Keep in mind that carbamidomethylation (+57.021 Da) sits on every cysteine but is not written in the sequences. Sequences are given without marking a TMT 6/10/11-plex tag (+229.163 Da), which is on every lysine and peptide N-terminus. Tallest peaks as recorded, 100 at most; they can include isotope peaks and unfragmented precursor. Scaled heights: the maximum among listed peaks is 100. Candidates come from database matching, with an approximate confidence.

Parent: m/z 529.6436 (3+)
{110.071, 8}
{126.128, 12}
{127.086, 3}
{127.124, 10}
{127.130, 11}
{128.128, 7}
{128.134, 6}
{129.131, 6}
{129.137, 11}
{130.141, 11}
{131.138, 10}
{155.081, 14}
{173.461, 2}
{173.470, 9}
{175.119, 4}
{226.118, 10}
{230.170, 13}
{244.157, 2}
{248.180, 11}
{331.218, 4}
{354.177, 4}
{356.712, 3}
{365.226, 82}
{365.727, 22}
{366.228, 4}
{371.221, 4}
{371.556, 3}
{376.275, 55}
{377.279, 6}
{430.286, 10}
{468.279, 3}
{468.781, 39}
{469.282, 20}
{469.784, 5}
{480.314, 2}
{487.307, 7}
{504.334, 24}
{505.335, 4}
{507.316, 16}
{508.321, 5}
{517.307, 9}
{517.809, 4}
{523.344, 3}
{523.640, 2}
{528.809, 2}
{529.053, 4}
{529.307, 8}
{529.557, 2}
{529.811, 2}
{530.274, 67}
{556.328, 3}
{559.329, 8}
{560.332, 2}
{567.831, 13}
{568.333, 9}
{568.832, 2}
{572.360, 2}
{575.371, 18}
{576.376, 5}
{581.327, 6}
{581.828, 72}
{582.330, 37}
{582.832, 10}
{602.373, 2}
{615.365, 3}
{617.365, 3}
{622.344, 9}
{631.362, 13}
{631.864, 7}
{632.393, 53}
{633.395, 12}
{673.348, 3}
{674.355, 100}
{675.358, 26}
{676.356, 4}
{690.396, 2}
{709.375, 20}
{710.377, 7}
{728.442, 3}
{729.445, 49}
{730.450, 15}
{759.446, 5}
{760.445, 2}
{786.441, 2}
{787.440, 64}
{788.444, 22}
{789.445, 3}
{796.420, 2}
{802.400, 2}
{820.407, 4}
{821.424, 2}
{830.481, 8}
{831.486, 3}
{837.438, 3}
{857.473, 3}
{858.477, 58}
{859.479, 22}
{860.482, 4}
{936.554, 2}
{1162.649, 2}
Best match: TVEDLAPGAQK
Confidence: almost certain, 99%
Other candidates: none in contention
Modifications: only the fixed ones
Molecular formula: C64[13C]8H121N15[15N]2O22
Mass error: +0.5 ppm
Intensity explained: 64%
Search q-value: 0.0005
Source protein: Eukaryotic translation initiation factor 2A (CTHT_0017410, G0S2J1)
Position in protein: 111-121
Species: Chaetomium thermophilum
Observed mass: 1585.909 Da
Residues the ladder does not order: none
Interpreted peaks:
126.13,reporter ion
127.09,int. PG-CO
127.12,reporter ion
127.13,reporter ion
128.13,reporter ion
128.13,reporter ion
129.13,reporter ion
129.14,reporter ion
130.14,reporter ion
131.14,reporter ion
155.08,int. PG
226.12,int. APG
230.17,whole tag
244.16,y2-NH3++
331.22,b1
354.18,int. PGAQ
356.71,y5-NH3++
365.23,y5++
365.73,y5++ iso1
366.23,y5++ iso2
376.28,y1
377.28,y1 iso1
430.29,b2
487.31,y2-NH3
504.33,y2
505.34,y2 iso1
523.64,p-H2O+++
559.33,b3
560.33,b3 iso1
575.37,y3
576.38,y3 iso1
615.37,y4-NH3
632.39,y4
633.40,y4 iso1
674.36,b4
675.36,b4 iso1
676.36,b4 iso2
729.45,y5
730.45,y5 iso1
759.45,a5
760.45,a5 iso1
787.44,b5
788.44,b5 iso1
789.45,b5 iso2
830.48,a6
831.49,a6 iso1
858.48,b6
859.48,b6 iso1
860.48,b6 iso2

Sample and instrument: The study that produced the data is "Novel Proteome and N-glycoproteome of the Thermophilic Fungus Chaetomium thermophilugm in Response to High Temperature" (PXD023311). Source species: Thermochaetoides thermophila. The sample: strain: CGMCC 3.17990; material: mycelium; medium: CCM medium; time: 3 days growth; temperature: 30, 50 and 55 °C mixed in one TMT set; fraction: 15. Peptides were generated by digestion with trypsin. Measured on Q Exactive Plus (HCD).